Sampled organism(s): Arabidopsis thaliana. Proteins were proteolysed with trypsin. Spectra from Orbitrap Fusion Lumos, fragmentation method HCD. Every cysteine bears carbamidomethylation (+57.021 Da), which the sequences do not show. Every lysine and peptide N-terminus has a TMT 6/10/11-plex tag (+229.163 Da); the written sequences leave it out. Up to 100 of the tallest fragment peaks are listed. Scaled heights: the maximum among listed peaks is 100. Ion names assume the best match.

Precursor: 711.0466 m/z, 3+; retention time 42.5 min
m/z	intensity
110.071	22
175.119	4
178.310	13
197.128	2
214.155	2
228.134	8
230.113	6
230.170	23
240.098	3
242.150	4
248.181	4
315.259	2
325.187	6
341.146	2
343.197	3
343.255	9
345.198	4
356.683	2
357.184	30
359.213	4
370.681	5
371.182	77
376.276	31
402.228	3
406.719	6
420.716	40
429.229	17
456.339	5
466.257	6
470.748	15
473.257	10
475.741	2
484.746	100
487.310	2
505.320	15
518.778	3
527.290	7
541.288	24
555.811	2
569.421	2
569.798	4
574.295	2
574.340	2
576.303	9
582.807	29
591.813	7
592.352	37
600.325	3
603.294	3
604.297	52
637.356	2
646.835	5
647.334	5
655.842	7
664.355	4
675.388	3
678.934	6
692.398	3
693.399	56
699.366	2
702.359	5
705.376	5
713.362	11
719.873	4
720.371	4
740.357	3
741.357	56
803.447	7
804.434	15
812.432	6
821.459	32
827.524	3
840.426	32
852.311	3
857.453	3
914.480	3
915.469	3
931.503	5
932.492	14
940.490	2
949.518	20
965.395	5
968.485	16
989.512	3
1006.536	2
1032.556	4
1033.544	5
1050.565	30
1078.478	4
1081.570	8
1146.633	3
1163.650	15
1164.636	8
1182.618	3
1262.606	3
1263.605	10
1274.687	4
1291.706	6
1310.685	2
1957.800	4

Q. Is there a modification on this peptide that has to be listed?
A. Negative.

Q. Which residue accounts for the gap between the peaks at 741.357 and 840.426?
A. The spacing of 99.069 matches valine (V), whose residue mass is 99.068.

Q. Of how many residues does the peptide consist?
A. Residues: 14.

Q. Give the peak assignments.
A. b(6)++ 484.746 | b(4)++ 371.182 | y(4) 693.399 | b(4) 741.357 | b(3) 604.297 | b(5)++ 420.716 | y(3) 592.352 | y(5) 821.459 | b(5) 840.426 | y(1) 376.276 | y(7) 1050.565 | b(8)-H2O++ 582.807 | b(7)++ 541.288 | tag ion 230.170 | imm H 110.071 | y(6) 949.518 | b(6) 968.485 | y(2) 505.320 | y(8) 1163.650 | y(5)-NH3 804.434 | y(6)-NH3 932.492 | a(4) 713.362 | b(2) 473.257 | a(3) 576.303 | b(7) 1081.570 | int(VQ) 228.134 | y(5)-H2O 803.447 | b(8)++ 591.813 | b(9)++ 655.842 | a(5) 812.432 | y(9) 1291.706 | int(TQ) 230.113 | y(6)-H2O++ 466.257 | int(QLT-H2O) 325.187 | b(9)-NH3++ 647.334 | y(6)-H2O 931.503 | b(9)-H2O++ 646.835 | prec-NH3+++ 705.376 | y(7)-NH3 1033.544 | b(1) 359.213 | y(7)-H2O 1032.556 | y(9)-NH3 1274.687 | int(QL) 242.150 | b(10)++ iso1 720.371 | b(10)++ 719.873 | y(8)-NH3 1146.633 | b(8) 1182.618 | y(4)-H2O 675.388 | int(QLT) 343.197 | y(5)-H2O++ 402.228 | int(QL-CO) 214.155 | y(9)-H2O++ 637.356 | y(3)-H2O 574.340 | b(9) 1310.685 | a(6) 940.490 | y(2)-H2O 487.310 | b(6)-H2O++ 475.741

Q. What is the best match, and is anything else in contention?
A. {"ENMHVQLTQQTSEK": 0.99}

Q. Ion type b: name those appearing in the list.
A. b1, b2, b3, b4, b5, b6, b7, b8, b9 and b10.

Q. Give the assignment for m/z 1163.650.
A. That peak, m/z 1163.650, is y(8): the last 8 residues (LTQQTSEK), charge 1+.

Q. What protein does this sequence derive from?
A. Probable galacturonosyltransferase 4 (GAUT4, Q93ZX7), residues 123 to 136; it is shared, with other genes numbering 2.